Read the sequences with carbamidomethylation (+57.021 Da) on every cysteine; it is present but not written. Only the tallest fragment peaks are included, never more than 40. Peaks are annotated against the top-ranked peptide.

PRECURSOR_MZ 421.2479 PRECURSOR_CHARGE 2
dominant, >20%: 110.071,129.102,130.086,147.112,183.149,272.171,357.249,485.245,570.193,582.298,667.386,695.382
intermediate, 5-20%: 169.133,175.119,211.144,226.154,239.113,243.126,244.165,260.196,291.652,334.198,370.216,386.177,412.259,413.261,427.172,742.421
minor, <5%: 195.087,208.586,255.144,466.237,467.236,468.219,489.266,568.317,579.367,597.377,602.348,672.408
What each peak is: y1-H2O+ (129.102), y1-NH3+ (130.086), y1+ (147.112), internal-PI-CO (183.149), internal-PI (211.144), b4++ (243.126), y2+ (260.196), b5++ (291.652), y3+ (357.249), b3+ (370.216), internal-NRD (386.177), b4-H2O+ (467.236), b4-NH3+ (468.219), b4+ (485.245), b5+ (582.298), a6+ (667.386), b6+ (695.382), y6+ (742.421)
Top hit: VNRDPIK
Posterior probability: 98%
Also possible: none in contention
Modifications: none
Formula: C36H64N12O11
Precursor mass error: -0.6 ppm
Cleavages seen: 5 of 6
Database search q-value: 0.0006
Protein's organism: Homo sapiens
Measured neutral mass: 840.481 Da

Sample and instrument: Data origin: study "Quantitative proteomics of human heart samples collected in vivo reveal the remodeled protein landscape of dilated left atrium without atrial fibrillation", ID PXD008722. Sample: Homo sapiens. Experimental condition: material: right atrium biopsy; clinical group: mitral valve regurgitation; fraction: 11. Digestion of the proteins employed trypsin. Spectra from Q Exactive, fragmentation method HCD.